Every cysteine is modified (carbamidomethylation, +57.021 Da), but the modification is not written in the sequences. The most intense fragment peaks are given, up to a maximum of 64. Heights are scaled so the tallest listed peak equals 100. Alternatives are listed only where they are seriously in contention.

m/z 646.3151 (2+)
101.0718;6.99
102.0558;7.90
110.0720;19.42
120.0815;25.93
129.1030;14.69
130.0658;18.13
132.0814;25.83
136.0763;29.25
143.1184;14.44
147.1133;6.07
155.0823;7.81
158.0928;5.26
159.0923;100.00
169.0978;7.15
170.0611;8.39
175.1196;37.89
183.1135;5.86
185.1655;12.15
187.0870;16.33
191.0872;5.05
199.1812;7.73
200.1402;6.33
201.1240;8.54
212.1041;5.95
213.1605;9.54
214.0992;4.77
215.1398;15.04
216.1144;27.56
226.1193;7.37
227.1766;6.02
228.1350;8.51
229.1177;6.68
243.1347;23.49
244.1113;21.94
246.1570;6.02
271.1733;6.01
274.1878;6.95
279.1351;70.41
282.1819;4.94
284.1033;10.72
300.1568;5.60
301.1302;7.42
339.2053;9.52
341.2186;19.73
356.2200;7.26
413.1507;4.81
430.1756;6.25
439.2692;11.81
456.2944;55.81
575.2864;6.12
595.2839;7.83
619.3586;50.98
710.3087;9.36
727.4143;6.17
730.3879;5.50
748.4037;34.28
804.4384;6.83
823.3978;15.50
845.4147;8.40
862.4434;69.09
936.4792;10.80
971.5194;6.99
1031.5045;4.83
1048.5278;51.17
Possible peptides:
- GWWNEYPALR	firm, 99%
Molecular formula: C62H82N16O15 | Mass error: +0.8 ppm | Share of listed intensity explained: 52% | Protein: DUF5753 domain-containing protein (SRIMR7_20095, A0ABY3Z3W5) | Species: Streptomyces rimosus | Observed mass: 1290.616 Da
What each peak is: 102.0558 immonium E; 136.0763 immonium Y; 158.0928 y1-NH3; 159.0923 immonium W; 169.0978 int PA; 175.1196 y1; 216.1144 a2; 244.1113 b2; 271.1733 y2-NH3; 282.1819 int PAL; 301.1302 int WN; 430.1756 int WNE; 439.2692 y4-NH3; 456.2944 y4; 619.3586 y5; 730.3879 y6-H2O; 748.4037 y6; 845.4147 y7-NH3; 862.4434 y7; 1031.5045 y8-NH3; 1048.5278 y8

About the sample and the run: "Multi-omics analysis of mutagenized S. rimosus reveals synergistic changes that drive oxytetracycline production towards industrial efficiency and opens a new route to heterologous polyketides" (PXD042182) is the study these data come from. Sample origin: Streptomyces rimosus subsp. rimosus. Recorded for this sample: material: cells. Cleavage enzyme: trypsin. The instrument was Q Exactive HF. Charge deconvolution was applied to those fragments whose charge was readable.